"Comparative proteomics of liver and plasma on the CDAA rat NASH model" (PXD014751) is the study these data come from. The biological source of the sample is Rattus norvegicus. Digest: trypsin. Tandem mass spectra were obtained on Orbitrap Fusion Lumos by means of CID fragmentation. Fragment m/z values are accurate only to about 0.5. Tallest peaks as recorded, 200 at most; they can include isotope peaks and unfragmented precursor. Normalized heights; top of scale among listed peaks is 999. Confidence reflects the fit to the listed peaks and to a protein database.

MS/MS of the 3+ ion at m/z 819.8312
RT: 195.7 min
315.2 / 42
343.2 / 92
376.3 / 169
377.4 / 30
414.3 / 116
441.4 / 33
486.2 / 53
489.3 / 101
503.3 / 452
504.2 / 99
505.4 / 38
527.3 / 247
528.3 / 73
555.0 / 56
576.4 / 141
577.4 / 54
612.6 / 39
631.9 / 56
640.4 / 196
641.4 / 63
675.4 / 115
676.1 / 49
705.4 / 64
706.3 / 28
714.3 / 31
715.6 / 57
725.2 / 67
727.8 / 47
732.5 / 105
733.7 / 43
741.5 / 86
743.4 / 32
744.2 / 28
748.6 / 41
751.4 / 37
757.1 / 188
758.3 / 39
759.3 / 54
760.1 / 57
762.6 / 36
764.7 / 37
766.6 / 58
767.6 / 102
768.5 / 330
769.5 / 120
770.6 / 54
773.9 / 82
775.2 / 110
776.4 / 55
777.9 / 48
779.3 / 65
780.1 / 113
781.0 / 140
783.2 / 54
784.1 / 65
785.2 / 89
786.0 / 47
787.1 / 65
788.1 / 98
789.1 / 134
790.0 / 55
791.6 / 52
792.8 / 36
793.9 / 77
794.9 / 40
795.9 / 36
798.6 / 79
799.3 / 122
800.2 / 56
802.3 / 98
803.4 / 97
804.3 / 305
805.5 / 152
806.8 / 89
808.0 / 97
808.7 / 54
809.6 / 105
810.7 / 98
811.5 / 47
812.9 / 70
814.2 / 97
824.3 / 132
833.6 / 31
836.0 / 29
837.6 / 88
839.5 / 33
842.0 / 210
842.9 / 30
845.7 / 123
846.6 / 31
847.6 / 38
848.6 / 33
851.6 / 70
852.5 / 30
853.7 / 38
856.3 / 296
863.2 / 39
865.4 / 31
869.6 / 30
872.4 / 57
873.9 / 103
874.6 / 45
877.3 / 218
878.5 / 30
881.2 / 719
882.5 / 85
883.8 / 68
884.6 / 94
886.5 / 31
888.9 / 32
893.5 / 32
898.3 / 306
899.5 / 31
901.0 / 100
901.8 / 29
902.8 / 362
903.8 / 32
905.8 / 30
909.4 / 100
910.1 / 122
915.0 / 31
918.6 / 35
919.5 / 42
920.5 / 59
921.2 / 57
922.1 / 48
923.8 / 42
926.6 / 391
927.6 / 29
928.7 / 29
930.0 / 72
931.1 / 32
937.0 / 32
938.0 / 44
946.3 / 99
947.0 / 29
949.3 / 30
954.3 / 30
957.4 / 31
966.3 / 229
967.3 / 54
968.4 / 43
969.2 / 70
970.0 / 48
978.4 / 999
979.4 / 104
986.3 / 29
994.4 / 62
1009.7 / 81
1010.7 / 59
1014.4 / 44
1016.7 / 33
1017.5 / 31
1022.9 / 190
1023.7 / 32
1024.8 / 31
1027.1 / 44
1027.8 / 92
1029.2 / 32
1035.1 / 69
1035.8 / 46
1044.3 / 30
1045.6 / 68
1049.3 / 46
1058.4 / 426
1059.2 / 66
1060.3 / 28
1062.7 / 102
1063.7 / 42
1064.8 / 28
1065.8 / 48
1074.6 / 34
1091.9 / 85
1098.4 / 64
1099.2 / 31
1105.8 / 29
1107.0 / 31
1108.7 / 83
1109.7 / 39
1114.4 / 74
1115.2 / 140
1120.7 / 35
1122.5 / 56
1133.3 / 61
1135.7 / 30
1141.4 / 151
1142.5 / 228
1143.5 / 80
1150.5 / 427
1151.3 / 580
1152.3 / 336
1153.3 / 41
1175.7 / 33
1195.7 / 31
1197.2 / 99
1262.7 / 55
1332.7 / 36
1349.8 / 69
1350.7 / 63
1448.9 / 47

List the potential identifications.
(+229.16)-LALIQLQVSSIK(+229.16)SDNITR
Estimated probability: 0.99

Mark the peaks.
503.3 y_4, 705.4 y_6 +SD, 1062.7 y_7 +K(+229.16), 1175.7 y_8 +I, 1262.7 y_9 +S, 1349.8 y_10 +S, 675.4 y_10++, 789.1 y_12++ +QV, 845.7 y_13++ +L, 909.4 y_14++ +Q, 966.3 y_15++ +I, 1058.4 y_17++ +AL, 343.2 b_1 +(+229.16)-L, 414.3 b_2 +A, 527.3 b_3 +L, 640.4 b_4 +I, 768.5 b_5 +Q, 1009.7 b_7 +LQ, 1108.7 b_8 +V, 1195.7 b_9 +S, 877.3 b_12++ +SIK(+229.16), 978.4 b_14++ +SD, 1091.9 b_16++ +NI, 1142.5 b_17++ +T, 315.2 a_1, 504.2 y_4 M+1, 528.3 b_3 M+1, 641.4 b_4 M+1, 706.3 y_6 M+1, 769.5 b_5 M+1, 1010.7 b_7 M+1, 1063.7 y_7 M+1, 1109.7 b_8 M+1, 1350.7 y_10 M+1

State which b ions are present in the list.
b1, b2, b3, b4, b5, b7, b8, b9, b12, b14, b16 and b17.

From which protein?
Omega-amidase NIT2 (Nit2, Q497B0), residues 6 to 23.

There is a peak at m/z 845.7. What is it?
m/z 845.7: y_13++, the last 13 residues (LQVSSIKSDNITR), charge 2+.